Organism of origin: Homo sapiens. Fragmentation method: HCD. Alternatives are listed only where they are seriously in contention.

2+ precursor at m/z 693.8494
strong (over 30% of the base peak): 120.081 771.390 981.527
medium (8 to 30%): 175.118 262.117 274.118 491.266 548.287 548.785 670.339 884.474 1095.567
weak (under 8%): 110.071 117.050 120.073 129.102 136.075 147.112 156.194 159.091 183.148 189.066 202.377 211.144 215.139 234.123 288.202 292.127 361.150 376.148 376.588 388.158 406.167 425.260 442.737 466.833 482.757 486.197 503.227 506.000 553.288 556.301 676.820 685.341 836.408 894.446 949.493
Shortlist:
1) GSFNPITNMHLR, probability 99%
PTMs: none
Formula: C60H95N19O17S
Monoisotopic mass: 1385.6874 Da
Mass error: -2.3 ppm
Intensity explained: 89%
Cleavages seen: 9 of 11
Fragment ions:
| m/z | ion |
|---|---|
| 175.118 | y1+ |
| 288.202 | y2+ |
| 425.260 | y3+ |
| 556.301 | y4+ |
| 670.339 | y5+ |
| 771.390 | y6+ |
| 884.474 | y7+ |
| 442.737 | y7++ |
| 981.527 | y8+ |
| 491.266 | y8++ |
| 1095.567 | y9+ |
| 548.287 | y9++ |
| 292.127 | b3+ |
| 406.167 | b4+ |
| 503.227 | b5+ |
| 482.757 | y8-NH3++ |
| 274.118 | b3-H2O+ |
| 388.158 | b4-H2O+ |
| 486.197 | b5-NH3+ |
| 685.341 | precursor-NH3++ |
| 183.148 | PI-CO internal |
| 211.144 | PI internal |
| 215.139 | IT internal |
| 234.123 | FN-CO internal |
| 262.117 | FN internal |
| 110.071 | imm H |
| 120.081 | imm F |
| 548.785 | y9++ iso1 |